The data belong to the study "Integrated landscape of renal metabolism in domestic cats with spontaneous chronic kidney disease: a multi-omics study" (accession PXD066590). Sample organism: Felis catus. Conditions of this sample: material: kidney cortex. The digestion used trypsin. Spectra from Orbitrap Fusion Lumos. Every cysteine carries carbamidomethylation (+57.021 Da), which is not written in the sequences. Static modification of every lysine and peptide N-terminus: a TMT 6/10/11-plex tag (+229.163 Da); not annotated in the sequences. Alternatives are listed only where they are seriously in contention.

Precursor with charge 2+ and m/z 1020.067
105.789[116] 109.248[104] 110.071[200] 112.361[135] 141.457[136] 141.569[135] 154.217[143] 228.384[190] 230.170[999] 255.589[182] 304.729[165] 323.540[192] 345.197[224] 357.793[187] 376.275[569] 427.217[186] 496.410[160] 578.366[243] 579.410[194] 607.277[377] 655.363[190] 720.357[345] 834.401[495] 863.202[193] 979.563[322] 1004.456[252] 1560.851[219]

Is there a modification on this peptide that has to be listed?
No.

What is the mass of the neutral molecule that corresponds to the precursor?
Taking the proton mass 1.00728 off the m/z and then multiplying by 2 gives 2038.119 Da.

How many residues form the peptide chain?
A total of 14 residues.

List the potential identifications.
DMMLNIINSSITTK - almost certain, 99%

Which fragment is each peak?
230.170 tag ion, 345.197 b1, 376.275 y1, 578.366 y3, 607.277 b3, 720.357 b4, 834.401 b5, 979.563 y7

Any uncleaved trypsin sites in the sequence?
No, none.

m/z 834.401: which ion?
What appears at m/z 834.401 is b5, namely the first 5 residues (DMMLN), charge 1+.

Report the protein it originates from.
T-complex protein 1 subunit gamma (CCT3, A0ABI7XF76), residues 150 to 163.

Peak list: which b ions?
b1, b3, b4 and b5.